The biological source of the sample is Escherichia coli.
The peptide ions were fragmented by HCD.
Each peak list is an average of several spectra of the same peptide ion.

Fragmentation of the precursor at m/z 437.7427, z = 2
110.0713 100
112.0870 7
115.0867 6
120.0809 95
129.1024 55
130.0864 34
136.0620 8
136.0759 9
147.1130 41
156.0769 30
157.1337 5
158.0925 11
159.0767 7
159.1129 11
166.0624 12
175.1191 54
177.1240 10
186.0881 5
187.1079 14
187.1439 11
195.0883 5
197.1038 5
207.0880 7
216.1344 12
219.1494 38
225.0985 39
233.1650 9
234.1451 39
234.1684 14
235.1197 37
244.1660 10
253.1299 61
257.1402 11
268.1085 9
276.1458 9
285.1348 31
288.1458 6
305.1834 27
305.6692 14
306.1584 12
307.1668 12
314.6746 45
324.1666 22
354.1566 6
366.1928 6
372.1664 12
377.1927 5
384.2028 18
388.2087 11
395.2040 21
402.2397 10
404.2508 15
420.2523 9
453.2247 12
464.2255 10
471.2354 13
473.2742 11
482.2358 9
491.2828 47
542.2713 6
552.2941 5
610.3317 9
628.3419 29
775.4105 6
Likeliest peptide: VFHSVASK [secure]
Modified residues: none
Formula: C40H63N11O11
Intensity explained: 69%
Cleavages seen: 7 of 7
Source protein: Ubiquinone/menaquinone biosynthesis C-methyltransferase UbiE (ubiE, P0A887)
Position in protein: 28-35
Organism: Escherichia coli
Stretches of unproven order: none
Peak identities:
| m/z | ion |
|---|---|
| 110.0713 | H immonium |
| 120.0809 | F immonium |
| 129.1024 | y1-H2O |
| 491.2828 | y5 |
| 314.6746 | y6++ |
| 147.1130 | y1 |
| 225.0985 | int. HS |
| 234.1451 | y2 |
| 219.1494 | a2 |
| 130.0864 | y1-NH3 |
| 285.1348 | int. FH |
| 628.3419 | y6 |
| 305.1834 | y3 |
| 324.1666 | int. HSV |
| 395.2040 | int. HSVA |
| 384.2028 | b3 |
| 404.2508 | y4 |
| 187.1079 | int. SV |
| 305.6692 | y6-H2O++ |
| 471.2354 | b4 |
| 216.1344 | y2-H2O |
| 453.2247 | b4-H2O |
| 372.1664 | int. FHS |
| 306.1584 | y6-NH3++ |
| 473.2742 | y5-H2O |
| 257.1402 | int. FH-CO |
| 159.1129 | int. SV-CO |
| 388.2087 | y7++ |
| 610.3317 | y6-H2O |
| 159.0767 | int. AS |
| 207.0880 | int. HS-H2O |
| 775.4105 | y7 |
| 354.1566 | int. FHS-H2O |
| 366.1928 | b3-H2O |
| 552.2941 | b5-H2O |
| 197.1038 | int. HS-CO |